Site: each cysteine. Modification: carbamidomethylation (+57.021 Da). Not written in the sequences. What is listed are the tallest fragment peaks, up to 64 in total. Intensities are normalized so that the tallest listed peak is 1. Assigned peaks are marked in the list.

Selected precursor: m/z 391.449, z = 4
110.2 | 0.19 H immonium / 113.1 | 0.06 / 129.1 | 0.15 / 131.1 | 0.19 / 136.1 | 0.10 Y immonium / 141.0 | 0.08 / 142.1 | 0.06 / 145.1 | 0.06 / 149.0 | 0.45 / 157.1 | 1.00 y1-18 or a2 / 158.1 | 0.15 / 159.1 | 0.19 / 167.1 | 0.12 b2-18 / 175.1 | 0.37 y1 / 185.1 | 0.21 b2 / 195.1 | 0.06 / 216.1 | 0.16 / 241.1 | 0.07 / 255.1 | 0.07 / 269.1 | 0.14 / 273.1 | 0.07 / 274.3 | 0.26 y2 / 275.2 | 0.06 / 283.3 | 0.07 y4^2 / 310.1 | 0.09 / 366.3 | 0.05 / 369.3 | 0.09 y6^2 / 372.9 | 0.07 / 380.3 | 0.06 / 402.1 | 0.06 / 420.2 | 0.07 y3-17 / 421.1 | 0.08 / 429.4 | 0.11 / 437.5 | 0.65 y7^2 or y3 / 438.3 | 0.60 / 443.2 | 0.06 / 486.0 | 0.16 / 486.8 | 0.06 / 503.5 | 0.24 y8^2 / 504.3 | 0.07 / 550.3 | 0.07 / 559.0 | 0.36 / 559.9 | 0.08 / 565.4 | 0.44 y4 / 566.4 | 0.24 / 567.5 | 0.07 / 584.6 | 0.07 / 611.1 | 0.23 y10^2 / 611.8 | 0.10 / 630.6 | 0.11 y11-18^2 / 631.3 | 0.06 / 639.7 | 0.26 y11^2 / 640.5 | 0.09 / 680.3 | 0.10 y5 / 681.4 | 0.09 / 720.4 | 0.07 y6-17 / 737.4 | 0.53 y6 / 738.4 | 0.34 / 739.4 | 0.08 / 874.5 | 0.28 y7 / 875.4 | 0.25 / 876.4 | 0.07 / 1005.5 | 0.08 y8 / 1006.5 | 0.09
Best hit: ALTGSQMHGDKYVR
Match confidence: 99%
Order not shown by the fragments: A1-L2, S5-Q6, K11-Y12

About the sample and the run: Species listed for the study: Rhizobium sp. Leaf68 and Sphingomonas sp. Leaf257. Cleaved with trypsin. Instrument: Orbitrap Fusion, HCD. Fragment m/z values are accurate only to about 0.5.